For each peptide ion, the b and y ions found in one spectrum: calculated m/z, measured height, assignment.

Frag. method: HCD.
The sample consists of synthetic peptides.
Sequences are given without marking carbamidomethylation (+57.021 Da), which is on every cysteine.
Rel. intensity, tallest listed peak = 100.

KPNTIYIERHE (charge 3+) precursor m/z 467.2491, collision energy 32
(148.060,12%) <y1>,
(226.155,10%) <b2>,
(285.119,11%) <y2>,
(342.177,6%) <y5^2>,
(423.709,8%) <y6^2>,
(554.330,39%) <b5>,
(570.263,86%) <y4>,
(587.796,8%) <y9^2>,
(636.323,28%) <y10^2>,
(683.347,69%) <y5>,
(717.393,26%) <b6>,
(846.410,100%) <y6>,
(959.495,22%) <y7>,
(1060.542,14%) <y8>,
(1174.585,11%) <y9>

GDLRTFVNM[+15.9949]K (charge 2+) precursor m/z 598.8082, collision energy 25
(147.113,2%) <y1>,
(294.148,3%) <y2>,
(408.191,4%) <y3>,
(452.238,2%) <b8^2>,
(512.784,100%) <y8^2>,
(525.755,2%) <b9^2>,
(690.357,2%) <b6>,
(789.425,5%) <b7>,
(903.468,4%) <b8>,
(1050.504,2%) <b9>

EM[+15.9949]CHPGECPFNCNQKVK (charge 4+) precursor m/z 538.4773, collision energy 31
(147.113,20%) <y1>,
(246.181,12%) <y2>,
(277.085,2%) <b2>,
(374.276,6%) <y3>,
(378.862,11%) <y9^3>,
(388.708,6%) <y6^2>,
(429.149,2%) <b7^2>,
(432.206,2%) <y10^3>,
(445.729,10%) <y7^2>,
(502.335,4%) <y4>,
(509.165,10%) <b8^2>,
(519.263,11%) <y8^2>,
(526.578,21%) <y13^3>,
(567.790,100%) <y9^2>,
(572.264,4%) <y14^3>,
(574.175,6%) <b4>,
(616.378,10%) <y5>,
(625.608,19%) <y15^3>,
(647.805,16%) <y10^2>,
(674.620,5%) <y16^3>,
(740.837,6%) <y12^2>,
(776.408,15%) <y6>,
(789.364,24%) <y13^2>,
(890.451,25%) <y7>,
(1037.520,6%) <y8>,
(1134.572,3%) <y9>

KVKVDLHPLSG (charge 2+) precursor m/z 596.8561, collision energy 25
(228.171,15%) <b2>,
(356.266,8%) <b3>,
(373.208,88%) <y4>,
(410.756,18%) <b7^2>,
(455.334,5%) <b4>,
(459.282,20%) <b8^2>,
(483.274,25%) <y9^2>,
(510.267,8%) <y5>,
(515.824,100%) <b9^2>,
(532.809,12%) <y10^2>,
(559.340,40%) <b10^2>,
(570.361,23%) <b5>,
(623.351,20%) <y6>,
(683.445,8%) <b6>,
(738.378,10%) <y7>,
(820.504,83%) <b7>,
(837.446,20%) <y8>,
(965.541,30%) <y9>,
(1064.610,12%) <y10>

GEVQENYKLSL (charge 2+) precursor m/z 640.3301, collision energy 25
(132.102,27%) <y1>,
(187.071,66%) <b2>,
(219.134,100%) <y2>,
(286.140,47%) <b3>,
(332.218,16%) <y3>,
(414.198,18%) <b4>,
(460.313,39%) <y4>,
(474.725,7%) <b8^2>,
(497.764,42%) <y8^2>,
(531.267,11%) <b9^2>,
(543.241,20%) <b5>,
(547.298,62%) <y9^2>,
(574.783,31%) <b10^2>,
(623.376,27%) <y5>,
(657.284,9%) <b6>,
(737.419,53%) <y6>,
(820.347,24%) <b7>,
(866.462,96%) <y7>,
(948.442,18%) <b8>,
(994.520,64%) <y8>,
(1061.526,69%) <b9>,
(1093.589,18%) <y9>,
(1148.558,22%) <b10>

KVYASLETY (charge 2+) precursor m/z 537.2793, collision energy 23
(182.081,80%) <y1>,
(228.171,4%) <b2>,
(283.129,85%) <y2>,
(391.234,8%) <b3>,
(396.219,8%) <b7^2>,
(412.171,6%) <y3>,
(446.742,19%) <b8^2>,
(462.271,11%) <b4>,
(525.255,5%) <y4>,
(549.303,9%) <b5>,
(612.288,3%) <y5>,
(662.387,20%) <b6>,
(683.325,4%) <y6>,
(791.430,100%) <b7>,
(846.388,3%) <y7>,
(892.477,83%) <b8>